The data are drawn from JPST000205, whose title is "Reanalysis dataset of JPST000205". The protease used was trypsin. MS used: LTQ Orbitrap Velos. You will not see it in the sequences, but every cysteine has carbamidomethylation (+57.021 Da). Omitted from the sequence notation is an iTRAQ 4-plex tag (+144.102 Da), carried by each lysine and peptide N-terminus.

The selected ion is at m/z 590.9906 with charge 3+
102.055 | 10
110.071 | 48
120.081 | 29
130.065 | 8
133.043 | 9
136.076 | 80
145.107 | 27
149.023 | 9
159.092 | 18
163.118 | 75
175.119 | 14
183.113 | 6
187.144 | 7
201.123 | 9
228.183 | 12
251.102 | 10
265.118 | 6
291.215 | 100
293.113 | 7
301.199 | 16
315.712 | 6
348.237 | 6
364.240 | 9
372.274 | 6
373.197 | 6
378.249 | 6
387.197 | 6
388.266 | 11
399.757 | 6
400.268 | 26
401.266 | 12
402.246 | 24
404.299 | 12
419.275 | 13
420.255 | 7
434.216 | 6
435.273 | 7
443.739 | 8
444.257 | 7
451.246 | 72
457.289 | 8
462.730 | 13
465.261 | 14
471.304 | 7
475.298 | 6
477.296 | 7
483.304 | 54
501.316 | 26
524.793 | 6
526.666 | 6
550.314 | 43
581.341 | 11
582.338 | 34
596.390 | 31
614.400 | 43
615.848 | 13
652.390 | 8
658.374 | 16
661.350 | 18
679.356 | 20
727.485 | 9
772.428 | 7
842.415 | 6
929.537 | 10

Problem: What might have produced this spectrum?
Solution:
* GVVTLLSDYEVCK, near certain

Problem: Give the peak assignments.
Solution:
* 102.055 = immonium E
* 133.043 = immonium C(cam)
* 136.076 = immonium Y
* 183.113 = internal VT-H2O
* 201.123 = internal VT
* 265.118 = internal YE-CO
* 291.215 = y1
* 293.113 = internal YE
* 301.199 = b2
* 372.274 = a3
* 400.268 = b3
* 434.216 = y2-NH3
* 451.246 = y2
* 483.304 = b4-H2O
* 501.316 = b4
* 550.314 = y3
* 596.390 = b5-H2O
* 614.400 = b5
* 661.350 = y4-H2O
* 679.356 = y4
* 727.485 = b6
* 842.415 = y5
* 929.537 = b8

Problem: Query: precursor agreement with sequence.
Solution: The calculated value is m/z 590.9898, and the resulting error is +1.3 ppm.

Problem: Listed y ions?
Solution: y1, y2, y3, y4 and y5.